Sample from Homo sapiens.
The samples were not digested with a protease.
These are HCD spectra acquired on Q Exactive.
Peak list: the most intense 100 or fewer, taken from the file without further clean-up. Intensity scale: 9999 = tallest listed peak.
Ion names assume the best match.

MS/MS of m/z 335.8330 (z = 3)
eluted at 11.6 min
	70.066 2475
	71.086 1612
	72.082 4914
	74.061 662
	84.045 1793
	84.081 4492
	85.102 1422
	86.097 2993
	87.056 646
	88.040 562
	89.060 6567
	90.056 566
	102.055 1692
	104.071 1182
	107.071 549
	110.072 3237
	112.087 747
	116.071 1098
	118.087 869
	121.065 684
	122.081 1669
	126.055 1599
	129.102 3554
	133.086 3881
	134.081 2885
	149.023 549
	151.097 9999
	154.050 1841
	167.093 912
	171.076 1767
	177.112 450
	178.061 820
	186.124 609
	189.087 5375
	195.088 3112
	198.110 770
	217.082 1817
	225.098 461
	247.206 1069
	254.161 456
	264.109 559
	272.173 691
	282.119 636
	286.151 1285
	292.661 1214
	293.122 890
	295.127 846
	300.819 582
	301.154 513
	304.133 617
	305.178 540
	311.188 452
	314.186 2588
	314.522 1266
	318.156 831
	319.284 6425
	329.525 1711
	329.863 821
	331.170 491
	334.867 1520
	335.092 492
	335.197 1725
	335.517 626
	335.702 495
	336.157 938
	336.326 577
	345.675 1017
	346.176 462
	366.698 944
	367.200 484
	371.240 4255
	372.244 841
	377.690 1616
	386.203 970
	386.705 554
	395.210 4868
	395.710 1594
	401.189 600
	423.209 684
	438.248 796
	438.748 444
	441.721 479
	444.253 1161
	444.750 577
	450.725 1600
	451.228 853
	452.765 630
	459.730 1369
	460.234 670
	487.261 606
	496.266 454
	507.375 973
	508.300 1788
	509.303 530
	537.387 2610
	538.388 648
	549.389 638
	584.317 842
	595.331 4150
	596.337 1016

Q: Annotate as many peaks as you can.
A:
118.09,y1
371.24,y3
186.12,y3^2
508.30,y4
595.33,y5
366.70,y6^2
395.21,y7^2
459.73,y8^2
217.08,b2
386.20,y7-H2O^2
450.73,y8-H2O^2
189.09,a2
264.11,internal-GHS-H2O
282.12,internal-GHS
70.07,P immonium
72.08,V immonium
84.05,E-H2O immonium
102.06,E immonium
110.07,H immonium
112.09,R-NH3 immonium
367.20,y6^2 iso1
372.24,y3 iso1
386.71,y7-H2O^2 iso1
395.71,y7^2 iso1
451.23,y8-H2O^2 iso1
460.23,y8^2 iso1
509.30,y4 iso1
596.34,y5 iso1

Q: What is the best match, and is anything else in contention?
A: SEGHSHPRV (99%)